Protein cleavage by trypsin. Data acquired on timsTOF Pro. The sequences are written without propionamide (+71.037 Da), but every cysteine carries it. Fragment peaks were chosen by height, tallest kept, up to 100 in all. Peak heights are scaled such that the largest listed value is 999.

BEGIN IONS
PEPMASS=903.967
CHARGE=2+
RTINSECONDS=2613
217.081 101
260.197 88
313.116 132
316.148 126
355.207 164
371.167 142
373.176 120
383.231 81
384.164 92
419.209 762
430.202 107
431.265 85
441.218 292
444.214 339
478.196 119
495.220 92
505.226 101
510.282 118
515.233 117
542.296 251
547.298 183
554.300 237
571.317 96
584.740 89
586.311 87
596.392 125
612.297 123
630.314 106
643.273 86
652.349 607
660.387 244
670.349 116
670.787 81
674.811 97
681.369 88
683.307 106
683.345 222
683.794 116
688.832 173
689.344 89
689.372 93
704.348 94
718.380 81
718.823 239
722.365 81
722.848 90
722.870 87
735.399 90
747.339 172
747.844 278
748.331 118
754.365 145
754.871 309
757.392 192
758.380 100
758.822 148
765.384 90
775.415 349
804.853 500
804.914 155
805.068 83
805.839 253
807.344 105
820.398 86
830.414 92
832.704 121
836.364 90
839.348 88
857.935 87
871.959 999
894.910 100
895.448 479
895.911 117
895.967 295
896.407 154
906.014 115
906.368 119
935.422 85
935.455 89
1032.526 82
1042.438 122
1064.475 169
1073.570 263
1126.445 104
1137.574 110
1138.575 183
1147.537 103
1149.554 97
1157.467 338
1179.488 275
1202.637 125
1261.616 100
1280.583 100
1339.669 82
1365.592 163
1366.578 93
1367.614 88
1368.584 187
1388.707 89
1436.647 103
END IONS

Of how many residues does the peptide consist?
The peptide is 15 residues long.

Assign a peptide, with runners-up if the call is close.
SLVNQQSFQDIKPM[Oxidation]R
How sure: good
Close rivals: SLVNQQSFQDIKP[Oxidation]MR [speculative]
Same sequence; the site is what is uncertain.

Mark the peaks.
y3 (419.209), y4 (547.298), y5 (660.387), y6 (775.415), y9 (1137.574), y12++ (754.365), b5 (542.296), b6 (670.349), b7 (757.392), b9 (1032.526), b10 (1147.537), b12 (1388.707), y3-CH4SO (355.207), y5-CH4SO (596.392), y6-NH3 (758.380), y9-CH4SO (1073.570), y11-NH3++ (688.832), b6-H2O (652.349), precursor-CH4SO++ (871.959), precursor-NH3++ (895.448), NQQ internal (371.167), SFQD internal (478.196)

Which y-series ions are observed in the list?
y3, y4, y5, y6, y9 and y12.

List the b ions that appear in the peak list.
b5, b6, b7, b9, b10 and b12.

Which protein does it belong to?
Ras-related protein Rap-2a (RAP2A, P10114), residues 83 to 97; the same sequence is also encoded elsewhere (other genes: 2).